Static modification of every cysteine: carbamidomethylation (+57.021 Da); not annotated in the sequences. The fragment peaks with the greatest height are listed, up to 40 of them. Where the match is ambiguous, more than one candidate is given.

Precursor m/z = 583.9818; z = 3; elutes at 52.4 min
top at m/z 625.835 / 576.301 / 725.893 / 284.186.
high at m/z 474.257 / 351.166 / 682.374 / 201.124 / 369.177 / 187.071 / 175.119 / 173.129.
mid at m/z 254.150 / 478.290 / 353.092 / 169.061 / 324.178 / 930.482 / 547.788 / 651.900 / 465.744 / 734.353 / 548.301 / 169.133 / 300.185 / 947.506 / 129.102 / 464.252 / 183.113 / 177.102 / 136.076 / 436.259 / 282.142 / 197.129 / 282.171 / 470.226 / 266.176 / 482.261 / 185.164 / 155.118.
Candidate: EGISLVGFPVSADRFR (99%)
Formula: C79H124N22O23
Monoisotopic mass: 1748.9210 Da
Share of listed intensity explained: 73%
Backbone bonds with an ion: 9 of 15
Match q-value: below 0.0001
Source protein: DUF1302 domain-containing protein (MXAN_2659, Q1D8Z5)
Protein positions: 133-148
Protein's organism: Myxococcus xanthus
Measured neutral mass: 1748.924 Da
Residues the ladder does not order: E1-G2, P9-D13, R14-F15
Fragment annotation: b_2-H2O 169.06 | PV-CO internal 169.13 | IS-CO internal 173.13 | y_1 175.12 | IS-H2O internal 183.11 | b_2 187.07 | PV internal 197.13 | IS internal 201.12 | b_3-H2O 282.14 | b_4-H2O 369.18 | y_8-NH3 2+ 465.74 | PVSAD internal 470.23 | y_8 2+ 474.26 | y_3 478.29 | b_5-H2O 482.26 | y_9 2+ 547.79 | y_10 2+ 576.30 | y_11 2+ 625.84 | y_12 2+ 682.37 | y_13 2+ 725.89 | y_6-NH3 734.35 | y_8-NH3 930.48 | y_8 947.51

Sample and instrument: Sample species: Myxococcus xanthus DK 1622. Sample details: strain: DK1622 derivative. Proteolytic enzyme: trypsin. These spectra were measured on Q Exactive.